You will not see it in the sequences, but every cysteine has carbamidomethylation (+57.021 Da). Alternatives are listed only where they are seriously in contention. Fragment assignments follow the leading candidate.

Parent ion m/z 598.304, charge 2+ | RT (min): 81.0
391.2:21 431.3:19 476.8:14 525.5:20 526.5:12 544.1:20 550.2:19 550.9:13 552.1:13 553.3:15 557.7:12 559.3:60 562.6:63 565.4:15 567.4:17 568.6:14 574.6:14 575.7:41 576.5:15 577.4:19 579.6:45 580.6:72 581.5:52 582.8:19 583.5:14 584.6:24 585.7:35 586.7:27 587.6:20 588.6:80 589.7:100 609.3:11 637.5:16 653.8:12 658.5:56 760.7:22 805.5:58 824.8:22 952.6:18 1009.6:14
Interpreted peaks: b3 = 391.2, y3 = 431.3, y4 = 559.3, precursor-18^2+ = 589.7, b5 = 637.5, y5 = 658.5, y6 = 805.5, y7 = 952.6, y8 = 1009.6
Top candidate: WGFFVQQQR
How sure: confident, 99%
Theoretical neutral mass: 1194.5934 Da; Explained intensity: 31%; Bond coverage: 6 of 8; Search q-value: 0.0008; Protein's organism: Saccharomyces cerevisiae; Observed mass: 1194.593 Da; Order not fixed by the main ion series: Q7-R9

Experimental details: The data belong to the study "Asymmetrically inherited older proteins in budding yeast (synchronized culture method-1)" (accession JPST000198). The biological material was derived from Saccharomyces cerevisiae. Conditions of this sample: material: mother cells; treatment: alpha-factor synchronization; time: one cell cycle after G1 release; fraction: fraction 22. Digestion protease: trypsin. Source instrument: LTQ Orbitrap. Low-resolution MS/MS; allow 0.5 m/z on fragment masses.